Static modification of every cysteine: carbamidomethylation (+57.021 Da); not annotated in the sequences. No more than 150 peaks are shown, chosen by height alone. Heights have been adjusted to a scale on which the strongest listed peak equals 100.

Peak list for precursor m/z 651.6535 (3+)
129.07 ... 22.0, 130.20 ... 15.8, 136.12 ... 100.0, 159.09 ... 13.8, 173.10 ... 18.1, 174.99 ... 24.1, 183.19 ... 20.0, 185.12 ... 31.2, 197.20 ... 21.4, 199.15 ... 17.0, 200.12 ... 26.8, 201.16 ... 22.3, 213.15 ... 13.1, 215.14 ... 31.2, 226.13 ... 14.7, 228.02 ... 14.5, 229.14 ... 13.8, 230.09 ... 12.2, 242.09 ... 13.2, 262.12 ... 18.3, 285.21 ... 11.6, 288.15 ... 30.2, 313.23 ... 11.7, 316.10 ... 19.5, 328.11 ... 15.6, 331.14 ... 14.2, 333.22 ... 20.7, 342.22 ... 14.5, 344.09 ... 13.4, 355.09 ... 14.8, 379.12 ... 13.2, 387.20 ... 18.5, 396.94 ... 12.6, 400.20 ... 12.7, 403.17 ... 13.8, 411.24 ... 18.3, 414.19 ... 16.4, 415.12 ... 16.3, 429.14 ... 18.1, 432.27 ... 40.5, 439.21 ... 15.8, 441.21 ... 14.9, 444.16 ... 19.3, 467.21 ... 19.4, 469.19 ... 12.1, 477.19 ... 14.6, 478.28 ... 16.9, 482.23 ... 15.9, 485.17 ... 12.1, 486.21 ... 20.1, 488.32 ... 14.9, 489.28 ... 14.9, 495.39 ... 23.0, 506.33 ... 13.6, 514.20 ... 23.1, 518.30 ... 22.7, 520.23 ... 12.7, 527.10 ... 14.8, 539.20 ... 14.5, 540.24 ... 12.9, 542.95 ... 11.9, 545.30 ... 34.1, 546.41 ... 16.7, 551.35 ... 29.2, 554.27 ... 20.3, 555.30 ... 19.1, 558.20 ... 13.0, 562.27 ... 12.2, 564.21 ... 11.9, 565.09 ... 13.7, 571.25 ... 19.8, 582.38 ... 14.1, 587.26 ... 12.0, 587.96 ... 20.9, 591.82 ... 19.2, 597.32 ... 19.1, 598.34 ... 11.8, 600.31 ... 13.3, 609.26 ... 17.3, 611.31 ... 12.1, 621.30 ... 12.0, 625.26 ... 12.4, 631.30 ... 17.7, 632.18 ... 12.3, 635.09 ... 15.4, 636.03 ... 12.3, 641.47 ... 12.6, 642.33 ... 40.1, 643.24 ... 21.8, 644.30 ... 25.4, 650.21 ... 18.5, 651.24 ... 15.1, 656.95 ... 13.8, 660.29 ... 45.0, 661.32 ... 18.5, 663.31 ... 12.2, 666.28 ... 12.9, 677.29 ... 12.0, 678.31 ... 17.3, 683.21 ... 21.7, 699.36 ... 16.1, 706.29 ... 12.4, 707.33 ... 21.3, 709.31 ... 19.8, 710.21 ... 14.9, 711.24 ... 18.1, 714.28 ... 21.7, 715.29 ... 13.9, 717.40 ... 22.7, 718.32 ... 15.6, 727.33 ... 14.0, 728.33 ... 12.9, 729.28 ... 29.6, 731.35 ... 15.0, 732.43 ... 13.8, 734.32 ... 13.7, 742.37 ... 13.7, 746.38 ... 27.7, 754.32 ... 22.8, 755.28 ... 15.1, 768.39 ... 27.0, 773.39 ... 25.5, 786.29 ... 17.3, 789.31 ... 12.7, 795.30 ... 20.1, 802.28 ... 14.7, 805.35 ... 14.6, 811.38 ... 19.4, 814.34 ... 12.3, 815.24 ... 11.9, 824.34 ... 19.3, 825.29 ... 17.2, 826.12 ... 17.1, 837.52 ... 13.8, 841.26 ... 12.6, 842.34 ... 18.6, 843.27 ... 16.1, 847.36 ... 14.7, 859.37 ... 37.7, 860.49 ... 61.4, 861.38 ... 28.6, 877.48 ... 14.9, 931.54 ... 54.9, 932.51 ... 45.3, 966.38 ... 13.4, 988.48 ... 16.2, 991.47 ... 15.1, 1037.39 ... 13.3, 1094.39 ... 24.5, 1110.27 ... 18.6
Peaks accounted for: y2 +DK at 262.12, y3 +A at 333.22, y4 +V at 432.27, y5 +L at 545.30, y6 +D at 660.29, y7 +I at 773.39, y8 +S at 860.49, y9 +A at 931.54, y16^2 at 877.48, b2 +AQ at 200.12, b7 at 746.38, b8 +L at 859.37, y1-H2O at 129.07, y6-H2O at 642.33, b5-H2O at 485.17, b5-NH3 at 486.21, b7-NH3 at 729.28, immonium Y at 136.12, y5 13C at 546.41, y6-H2O 13C at 643.24, y8 13C at 861.38
Likeliest peptide: AQESSENLYASIDLVADK [confident, 99%]
Modified residues: none | Elemental formula: C83H133N21O33 | Calculated monoisotopic mass: 1951.9375 Da | Intensity explained: 24% | Bond coverage: 11 of 17 | Protein match: Ribosome hibernation promoting factor (hpf, Q10ZL6) | Organism: Trichodesmium erythraeum | Measured neutral mass: 1951.939 Da | Residues whose order the peaks leave open: A1-Q2, E3-N7, D17-K18

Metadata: Sample origin: Trichodesmium erythraeum IMS101. Conditions of this sample: strain: IMS101. Protein cleavage by trypsin. What were the spectra measured on? Orbitrap Fusion. The fragment scans are low resolution (about ±0.5 m/z).